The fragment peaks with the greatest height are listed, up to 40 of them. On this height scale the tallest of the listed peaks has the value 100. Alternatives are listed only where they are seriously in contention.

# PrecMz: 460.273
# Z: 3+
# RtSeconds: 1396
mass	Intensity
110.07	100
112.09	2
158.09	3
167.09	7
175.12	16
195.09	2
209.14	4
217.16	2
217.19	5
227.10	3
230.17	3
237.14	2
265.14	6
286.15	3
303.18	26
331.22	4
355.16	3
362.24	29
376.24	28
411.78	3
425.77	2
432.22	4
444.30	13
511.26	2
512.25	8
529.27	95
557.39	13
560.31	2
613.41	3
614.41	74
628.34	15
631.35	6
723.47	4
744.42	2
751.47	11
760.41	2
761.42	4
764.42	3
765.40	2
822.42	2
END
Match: (tmt)-TLIGHVPEQR
Probability: 99%
Modified residues: a TMT 6/10/11-plex tag on the N-terminus; Calculated mass: 1377.7931 Da; Order not fixed by the main ion series: none
What each peak is:
- 110.07: H immonium
- 112.09: R-NH3 immonium
- 158.09: y1-NH3
- 167.09: GH-CO internal
- 175.12: y1
- 195.09: GH internal
- 209.14: HV-CO internal
- 227.10: PE internal
- 230.17: cleaved tag
- 237.14: HV internal
- 265.14: y4^2
- 286.15: y2-NH3
- 303.18: y2
- 331.22: b1
- 355.16: PEQ internal
- 376.24: b5^2
- 425.77: b6^2
- 432.22: y3
- 444.30: b2
- 511.26: y4-H2O
- 512.25: y4-NH3
- 529.27: y4
- 557.39: b3
- 614.41: b4
- 628.34: y5
- 723.47: a5
- 751.47: b5
- 765.40: y6
- 822.42: y7

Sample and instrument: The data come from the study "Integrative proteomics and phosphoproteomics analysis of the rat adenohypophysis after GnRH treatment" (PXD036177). The sample was obtained from Rattus norvegicus. Proteolysis: trypsin. Precursors were fragmented using HCD; instrument: Q Exactive HF.